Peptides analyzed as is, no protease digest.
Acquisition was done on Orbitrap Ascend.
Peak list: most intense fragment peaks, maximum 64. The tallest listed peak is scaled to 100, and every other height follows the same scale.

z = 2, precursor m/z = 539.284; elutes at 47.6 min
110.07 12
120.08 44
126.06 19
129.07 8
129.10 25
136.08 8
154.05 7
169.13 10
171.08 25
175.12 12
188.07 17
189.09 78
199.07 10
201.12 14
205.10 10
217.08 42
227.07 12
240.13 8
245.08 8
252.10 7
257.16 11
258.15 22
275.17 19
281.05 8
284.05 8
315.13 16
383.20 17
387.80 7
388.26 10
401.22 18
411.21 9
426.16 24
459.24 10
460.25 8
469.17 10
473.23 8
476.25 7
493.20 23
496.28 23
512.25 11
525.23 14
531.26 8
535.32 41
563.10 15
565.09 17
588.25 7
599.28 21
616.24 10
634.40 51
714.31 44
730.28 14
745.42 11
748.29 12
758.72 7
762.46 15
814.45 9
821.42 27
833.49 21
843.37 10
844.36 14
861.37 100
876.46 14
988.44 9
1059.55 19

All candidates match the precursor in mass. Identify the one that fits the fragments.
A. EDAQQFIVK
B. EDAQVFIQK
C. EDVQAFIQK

Answer B: EDAQVFIQK.

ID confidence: 99%
Assignments:
ion	m/z
y2	275.17
y3	388.26
y4	535.32
y5	634.40
y6	762.46
y7	833.49
b2	245.08
y1-H2O	129.10
y2-H2O	257.16
y2-NH3	258.15
y6-NH3	745.42
b2-H2O	227.07
b4-H2O	426.16
b5-H2O	525.23
a2	217.08
int. DAQ	315.13
imm. F	120.08